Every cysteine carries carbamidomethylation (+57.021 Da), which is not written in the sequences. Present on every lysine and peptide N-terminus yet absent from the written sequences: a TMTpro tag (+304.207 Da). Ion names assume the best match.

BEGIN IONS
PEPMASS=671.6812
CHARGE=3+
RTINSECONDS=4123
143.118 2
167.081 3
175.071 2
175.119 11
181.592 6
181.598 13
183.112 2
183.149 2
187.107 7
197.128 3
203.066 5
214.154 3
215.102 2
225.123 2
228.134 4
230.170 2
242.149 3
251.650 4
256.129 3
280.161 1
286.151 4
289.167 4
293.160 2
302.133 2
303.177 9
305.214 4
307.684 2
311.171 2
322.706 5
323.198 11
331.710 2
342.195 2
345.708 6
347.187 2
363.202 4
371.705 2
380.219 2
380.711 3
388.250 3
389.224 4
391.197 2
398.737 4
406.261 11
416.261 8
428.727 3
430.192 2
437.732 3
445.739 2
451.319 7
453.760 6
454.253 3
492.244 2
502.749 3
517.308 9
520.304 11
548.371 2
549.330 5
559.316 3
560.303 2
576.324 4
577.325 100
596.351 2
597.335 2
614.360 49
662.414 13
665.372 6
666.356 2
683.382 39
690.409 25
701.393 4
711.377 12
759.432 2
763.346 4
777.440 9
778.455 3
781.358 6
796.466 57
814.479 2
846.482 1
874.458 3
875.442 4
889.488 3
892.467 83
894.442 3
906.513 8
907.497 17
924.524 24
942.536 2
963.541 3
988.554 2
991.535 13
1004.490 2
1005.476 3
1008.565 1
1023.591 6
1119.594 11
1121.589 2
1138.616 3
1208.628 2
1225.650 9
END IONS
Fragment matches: internal-SD-CO 175.071; y1+ 175.119; internal-DV-CO 187.107; internal-SD 203.066; internal-QI-CO 214.154; internal-DV 215.102; internal-VQ 228.134; internal-QI 242.149; y2-NH3+ 286.151; internal-SDV 302.133; y2+ 303.177; tag ion 305.214; y5++ 307.684; y6-H3PO4++ 342.195; y7-H3PO4++ 398.737; b1+ 406.261; y3+ 416.261; internal-SDVQ 430.192; y8-H2O++ 502.749; y4+ 517.308; b2+ 520.304; a3+ 549.330; b3-H2O+ 559.316; b3-NH3+ 560.303; b3+ 577.325; y5-H2O+ 596.351; y5-NH3+ 597.335; y5+ 614.360; a4+ 662.414; y6-H3PO4+ 683.382; b4+ 690.409; b5-H2O+ 759.432; y6-H2O+ 763.346; b5+ 777.440; y6+ 781.358; y7-H3PO4+ 796.466; b6-H2O+ 874.458; b6-NH3+ 875.442; b6+ 892.467; y7+ 894.442; y8-H3PO4+ 924.524; a7+ 963.541; b7+ 991.535; y8-H2O+ 1004.490; y8-NH3+ 1005.476; y9-H3PO4+ 1023.591; b8+ 1119.594; y10-H3PO4+ 1138.616; y11-H3PO4+ 1225.650
Interpretation: TNGISDVQIS(+79.97)PTLQR
Est. probability: 99%
Not ruled out: none in contention
Modified residues: phosphorylation on S10 | Elemental formula: C76[13C]7H143N22[15N]2O31P | Share of listed intensity explained: 75% | Bonds covered: 14 of 14 | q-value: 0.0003 | From protein: Tyrosine-protein kinase JAK2 (Jak2, Q62120) | Protein's organism: Mus musculus

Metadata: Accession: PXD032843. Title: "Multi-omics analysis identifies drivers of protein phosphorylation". The sample was prepared from Mus musculus. Experimental condition: strain: Collaborative Cross strains (mixed in multiplex); material: heart; treatment: fasted 6 hours; extract: Fe-NTA phosphopeptide enrichment; multiplexed samples: male and female mice of 58 Collaborative Cross strains plus pooled reference. The proteins were cleaved with trypsin. Frag. method: HCD.